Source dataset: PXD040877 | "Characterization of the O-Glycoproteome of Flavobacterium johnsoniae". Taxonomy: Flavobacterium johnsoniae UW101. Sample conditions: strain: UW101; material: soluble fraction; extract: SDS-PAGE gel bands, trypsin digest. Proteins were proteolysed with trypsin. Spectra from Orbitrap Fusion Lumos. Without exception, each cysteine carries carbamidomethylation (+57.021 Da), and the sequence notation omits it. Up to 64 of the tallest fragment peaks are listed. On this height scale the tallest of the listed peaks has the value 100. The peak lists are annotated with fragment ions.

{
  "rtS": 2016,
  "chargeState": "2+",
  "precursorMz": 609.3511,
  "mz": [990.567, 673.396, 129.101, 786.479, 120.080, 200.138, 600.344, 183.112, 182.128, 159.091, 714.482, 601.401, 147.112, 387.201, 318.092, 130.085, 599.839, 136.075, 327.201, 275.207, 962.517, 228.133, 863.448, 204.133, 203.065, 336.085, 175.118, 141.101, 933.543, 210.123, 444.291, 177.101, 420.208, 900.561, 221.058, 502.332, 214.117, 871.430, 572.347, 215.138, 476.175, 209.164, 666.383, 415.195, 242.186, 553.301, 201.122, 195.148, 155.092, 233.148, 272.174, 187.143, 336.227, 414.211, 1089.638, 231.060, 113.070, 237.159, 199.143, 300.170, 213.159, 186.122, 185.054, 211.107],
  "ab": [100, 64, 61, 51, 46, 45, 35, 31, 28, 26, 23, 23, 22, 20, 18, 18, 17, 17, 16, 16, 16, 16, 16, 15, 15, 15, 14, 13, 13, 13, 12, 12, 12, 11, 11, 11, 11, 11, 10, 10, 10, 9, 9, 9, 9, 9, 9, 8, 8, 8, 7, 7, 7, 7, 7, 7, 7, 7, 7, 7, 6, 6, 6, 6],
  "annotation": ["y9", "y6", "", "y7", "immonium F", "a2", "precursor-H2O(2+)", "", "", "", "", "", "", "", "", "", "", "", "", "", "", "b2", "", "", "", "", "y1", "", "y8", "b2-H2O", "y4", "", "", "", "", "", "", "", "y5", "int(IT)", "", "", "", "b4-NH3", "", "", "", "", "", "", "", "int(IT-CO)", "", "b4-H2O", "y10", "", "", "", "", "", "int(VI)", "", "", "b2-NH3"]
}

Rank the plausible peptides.
QVGFITQGVIR (confident)

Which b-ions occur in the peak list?
b2.